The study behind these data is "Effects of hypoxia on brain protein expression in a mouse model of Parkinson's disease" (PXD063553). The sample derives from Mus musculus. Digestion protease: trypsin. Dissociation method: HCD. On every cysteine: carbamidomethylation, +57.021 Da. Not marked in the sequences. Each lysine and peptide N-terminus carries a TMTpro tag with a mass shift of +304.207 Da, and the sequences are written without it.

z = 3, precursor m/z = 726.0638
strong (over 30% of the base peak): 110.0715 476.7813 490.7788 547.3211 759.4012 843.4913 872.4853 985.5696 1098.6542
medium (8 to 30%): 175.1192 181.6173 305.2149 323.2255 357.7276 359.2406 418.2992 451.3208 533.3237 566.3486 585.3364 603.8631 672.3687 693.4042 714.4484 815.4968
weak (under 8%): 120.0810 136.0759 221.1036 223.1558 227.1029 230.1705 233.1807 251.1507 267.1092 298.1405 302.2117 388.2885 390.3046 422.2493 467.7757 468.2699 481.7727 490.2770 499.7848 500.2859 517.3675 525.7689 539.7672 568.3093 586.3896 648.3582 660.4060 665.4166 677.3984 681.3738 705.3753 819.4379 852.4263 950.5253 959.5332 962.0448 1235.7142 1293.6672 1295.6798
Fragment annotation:
immonium H	110.0715
y_1	175.1192
internal HL-CO	223.1558
internal PE	227.1029
internal HL	251.1507
internal EH	267.1092
internal PEA	298.1405
whole tag	305.2149
y_3	359.2406
a_1	390.3046
b_1	418.2992
b_6-H3PO4++	490.7788
b_2	517.3675
b_6++	539.7672
b_7-H3PO4++	547.3211
y_5-NH3	568.3093
y_5	585.3364
b_3-H3PO4	586.3896
b_8-H3PO4++	603.8631
b_9-H3PO4++	660.4060
y_6	672.3687
precursor-H3PO4+++	693.4042
b_4-H3PO4	714.4484
y_7	759.4012
b_5-H3PO4	843.4913
y_8	872.4853
y_9	985.5696
y_10	1098.6542
y_11	1235.7142
Shortlist:
1. LVS(ph)QEHLLLSSPEALR (very strong, 99%)
Elemental formula: C87[13C]7H160N23[15N]2O31P; Precursor mass error: +3.2 ppm; Intensity explained: 71%; Measured neutral mass: 2175.170 Da; Order not fixed by the main ion series: S3-E5, P12-E13, A14-L15